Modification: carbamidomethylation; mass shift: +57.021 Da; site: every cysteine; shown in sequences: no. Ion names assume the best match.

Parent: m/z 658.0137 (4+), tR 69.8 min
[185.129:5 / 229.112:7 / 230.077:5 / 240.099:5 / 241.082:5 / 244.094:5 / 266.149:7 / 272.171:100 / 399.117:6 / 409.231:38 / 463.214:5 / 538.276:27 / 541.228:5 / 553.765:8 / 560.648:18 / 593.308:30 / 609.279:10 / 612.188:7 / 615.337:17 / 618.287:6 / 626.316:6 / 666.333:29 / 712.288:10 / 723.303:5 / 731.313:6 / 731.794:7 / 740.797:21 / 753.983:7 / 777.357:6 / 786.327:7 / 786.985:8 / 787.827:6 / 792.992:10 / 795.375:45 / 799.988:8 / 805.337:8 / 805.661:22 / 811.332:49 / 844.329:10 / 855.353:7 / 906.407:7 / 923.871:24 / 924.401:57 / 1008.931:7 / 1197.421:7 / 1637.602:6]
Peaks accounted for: 272.171 is y(2), 409.231 is y(3), 538.276 is y(4), 666.333 is y(5), 795.375 is y(6), 777.357 is y(6)-H2O, 906.407 is y(7)-H2O, 553.765 is y(9)-H3PO4++, 618.287 is y(10)-H3PO4++, 855.353 is y(14)-H3PO4++, 923.871 is y(15)-H3PO4++, 1008.931 is y(17)-H3PO4++, 230.077 is internal DN, 244.094 is internal NE
Peptide candidates:
* VGDNEGIHDDEDES(+79.97)LEEQEHPR - 99%
Calculated monoisotopic mass: 2628.0249 Da
Precursor mass error: +0.3 ppm
Share of listed intensity explained: 45%
Protein: Papilin (mlt-11, B9WRT9)
Position in protein: 1659-1680
Protein's organism: Caenorhabditis elegans
Observed mass: 2628.026 Da
Order taken from the database: V1-E16, P21-R22

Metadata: Species of origin: Caenorhabditis elegans. Sample conditions: material: whole animals, neuronal proteins labelled by TurboID; genotype: pan-neuronal pkc-1(A160E) gain of function; pan-neuronal TurboID; time: young adult; extract: streptavidin-enriched proteins, phosphopeptides. Digestion protease: trypsin. These are HCD spectra acquired on Q Exactive HF.